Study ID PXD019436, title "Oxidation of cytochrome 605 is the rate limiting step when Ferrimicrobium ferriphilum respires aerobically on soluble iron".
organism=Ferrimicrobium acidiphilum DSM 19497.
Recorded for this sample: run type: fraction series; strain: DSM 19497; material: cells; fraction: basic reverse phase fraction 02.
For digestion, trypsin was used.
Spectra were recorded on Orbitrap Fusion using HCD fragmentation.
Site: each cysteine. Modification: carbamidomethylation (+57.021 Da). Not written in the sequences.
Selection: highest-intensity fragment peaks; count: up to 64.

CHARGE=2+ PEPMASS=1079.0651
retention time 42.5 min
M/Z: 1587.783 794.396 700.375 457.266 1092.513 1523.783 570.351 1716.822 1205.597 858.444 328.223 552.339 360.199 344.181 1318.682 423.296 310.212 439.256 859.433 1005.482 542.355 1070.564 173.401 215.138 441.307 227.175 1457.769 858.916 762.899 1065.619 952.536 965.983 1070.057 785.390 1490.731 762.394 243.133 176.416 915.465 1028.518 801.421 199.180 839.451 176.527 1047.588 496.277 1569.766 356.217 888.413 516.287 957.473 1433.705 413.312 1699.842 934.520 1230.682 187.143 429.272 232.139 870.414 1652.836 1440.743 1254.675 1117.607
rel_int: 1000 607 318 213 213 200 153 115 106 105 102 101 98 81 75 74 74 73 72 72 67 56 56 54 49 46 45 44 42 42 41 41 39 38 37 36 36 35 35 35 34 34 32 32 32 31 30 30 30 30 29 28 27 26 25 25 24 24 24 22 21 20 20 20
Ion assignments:
* 187.143 = int LT-28
* 199.180 = a2
* 215.138 = int LT
* 227.175 = b2
* 232.139 = y2
* 243.133 = int LE
* 310.212 = b3-18
* 328.223 = b3
* 344.181 = int TLE
* 360.199 = y4
* 413.312 = a4
* 423.296 = b4-18
* 441.307 = b4
* 457.266 = int LTLE
* 496.277 = int PGDLL
* 516.287 = y6
* 542.355 = a5
* 552.339 = b5-18
* 570.351 = b5
* 700.375 = y8
* 762.394 = y17-64^2
* 762.899 = y17-64^2 13C
* 785.390 = y17-18^2
* 794.396 = y17^2
* 801.421 = y9
* 839.451 = b8
* 858.444 = y10
* 858.916 = y18^2
* 915.465 = y19^2
* 934.520 = b9-18
* 952.536 = b9
* 957.473 = y20-17^2
* 965.983 = y20^2
* 1005.482 = y11
* 1028.518 = y12-64
* 1065.619 = b10
* 1070.057 = precursor-18^2
* 1070.564 = precursor-17^2
* 1092.513 = y12
* 1205.597 = y13
* 1254.675 = y14-64
* 1318.682 = y14
* 1433.705 = y15
* 1457.769 = b14
* 1490.731 = y16
* 1523.783 = y17-64
* 1569.766 = y17-18
* 1587.783 = y17
* 1652.836 = y18-64
* 1716.822 = y18
Top candidate: ILTLEPGDLLSM[Oxidation]GTPSGVGAGR (confidence 99%)
Chemical formula: C92H157N25O32S
Monoisotopic mass: 2156.1147 Da
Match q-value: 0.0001
Protein's organism: Ferrimicrobium acidiphilum
Precursor neutral mass: 2156.116 Da